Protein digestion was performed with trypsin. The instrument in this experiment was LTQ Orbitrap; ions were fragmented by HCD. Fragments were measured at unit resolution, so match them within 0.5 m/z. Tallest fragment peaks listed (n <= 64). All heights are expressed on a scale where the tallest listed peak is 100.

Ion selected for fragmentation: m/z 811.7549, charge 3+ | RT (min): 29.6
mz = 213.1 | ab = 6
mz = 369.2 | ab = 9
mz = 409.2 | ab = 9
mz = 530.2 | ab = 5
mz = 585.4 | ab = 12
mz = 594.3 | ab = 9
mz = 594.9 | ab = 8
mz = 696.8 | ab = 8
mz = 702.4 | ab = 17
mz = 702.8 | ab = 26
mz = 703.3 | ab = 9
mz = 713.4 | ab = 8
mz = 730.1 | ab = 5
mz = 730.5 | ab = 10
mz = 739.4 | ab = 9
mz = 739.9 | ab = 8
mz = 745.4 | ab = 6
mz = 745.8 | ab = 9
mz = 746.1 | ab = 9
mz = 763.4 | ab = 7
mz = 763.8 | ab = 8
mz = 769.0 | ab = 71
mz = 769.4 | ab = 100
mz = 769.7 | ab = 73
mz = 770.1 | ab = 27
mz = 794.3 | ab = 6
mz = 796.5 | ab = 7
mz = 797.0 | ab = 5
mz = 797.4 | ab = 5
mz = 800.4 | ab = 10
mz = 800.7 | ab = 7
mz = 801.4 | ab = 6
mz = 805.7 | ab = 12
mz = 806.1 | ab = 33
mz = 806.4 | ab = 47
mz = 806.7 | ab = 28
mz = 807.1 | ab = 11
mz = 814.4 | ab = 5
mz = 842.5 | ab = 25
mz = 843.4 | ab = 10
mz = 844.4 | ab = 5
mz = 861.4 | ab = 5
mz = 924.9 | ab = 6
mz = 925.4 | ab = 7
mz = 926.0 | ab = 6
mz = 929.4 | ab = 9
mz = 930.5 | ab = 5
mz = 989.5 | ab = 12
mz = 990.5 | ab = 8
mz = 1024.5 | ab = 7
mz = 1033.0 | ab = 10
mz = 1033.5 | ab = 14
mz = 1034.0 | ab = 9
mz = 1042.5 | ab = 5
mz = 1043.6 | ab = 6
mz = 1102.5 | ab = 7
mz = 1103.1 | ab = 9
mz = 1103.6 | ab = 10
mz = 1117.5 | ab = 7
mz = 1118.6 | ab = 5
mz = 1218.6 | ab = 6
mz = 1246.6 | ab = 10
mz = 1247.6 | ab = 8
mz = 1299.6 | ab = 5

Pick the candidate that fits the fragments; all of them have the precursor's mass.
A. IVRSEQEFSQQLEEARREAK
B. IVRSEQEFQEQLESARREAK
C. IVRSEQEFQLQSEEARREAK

The answer is B.

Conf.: 99%
Matched peaks:
b2	213.1
b3	369.2
y7++	409.2
y9++	530.2
b5	585.4
y10++	594.3
b6	713.4
y6	730.5
b18+++	739.4
y13++	796.5
precursor-H2O+++	806.1
b7	842.5
b7 M+1	843.4
y15++	924.9
y8-NH3	929.4
y8-NH3 M+1	930.5
b8 or y16++	989.5
y17++	1033.0
y9-NH3	1042.5
b9	1117.5
b9 M+1	1118.6
b10	1246.6
b10 M+1	1247.6